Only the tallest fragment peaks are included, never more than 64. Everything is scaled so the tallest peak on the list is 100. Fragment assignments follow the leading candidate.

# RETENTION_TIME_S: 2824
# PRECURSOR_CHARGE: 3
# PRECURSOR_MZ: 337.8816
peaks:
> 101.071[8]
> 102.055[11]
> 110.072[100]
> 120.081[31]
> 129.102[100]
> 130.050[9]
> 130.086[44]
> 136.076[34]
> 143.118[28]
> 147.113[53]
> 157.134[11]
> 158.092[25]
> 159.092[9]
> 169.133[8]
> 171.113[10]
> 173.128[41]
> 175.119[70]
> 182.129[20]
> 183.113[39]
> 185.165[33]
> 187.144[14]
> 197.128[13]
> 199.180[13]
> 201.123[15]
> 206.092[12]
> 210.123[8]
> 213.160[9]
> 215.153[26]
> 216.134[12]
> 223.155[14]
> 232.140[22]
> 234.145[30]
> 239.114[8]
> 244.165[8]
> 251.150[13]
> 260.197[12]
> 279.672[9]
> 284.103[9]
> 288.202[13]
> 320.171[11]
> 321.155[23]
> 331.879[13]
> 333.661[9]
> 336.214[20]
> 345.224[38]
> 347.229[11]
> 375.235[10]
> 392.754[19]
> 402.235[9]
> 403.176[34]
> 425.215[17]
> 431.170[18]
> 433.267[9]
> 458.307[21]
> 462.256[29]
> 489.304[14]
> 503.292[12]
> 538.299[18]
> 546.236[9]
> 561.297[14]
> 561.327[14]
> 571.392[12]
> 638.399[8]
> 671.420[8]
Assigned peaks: 101.071 [a1]; 129.102 [y1-H2O]; 130.086 [y1-NH3]; 147.113 [y1]; 210.123 [b2-H2O]; 216.134 [y2-H2O]; 234.145 [y2]; 279.672 [y5^2+]; 331.879 [parent-H2O^3+]; 336.214 [y6^2+]; 345.224 [b6-H2O^2+]; 392.754 [y7^2+]; 402.235 [y4]; 433.267 [b8^2+]; 671.420 [y6]
What it could be:
1. QVLIRPASK [very strong, 99%]
Calculated mass: 1010.6237 Da
Mass error: -0.7 ppm
Observed mass: 1010.623 Da
Order taken from the database: Q1-V2, P6-A7

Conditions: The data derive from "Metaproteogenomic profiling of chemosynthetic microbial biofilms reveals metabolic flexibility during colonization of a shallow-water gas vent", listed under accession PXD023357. The sample: organism: microbial mat metagenome (Epsilon- and Gammaproteobacteria); material: filamentous microbial biofilm; setting: shallow-water marine gas vent, about 3 m depth; extract: total protein, Laemmli buffer and urea, in-gel trypsin digest; method: label-free nanoLC-MS/MS, C18, Q Exactive HF, data-dependent acquisition. Proteolytic enzyme: trypsin.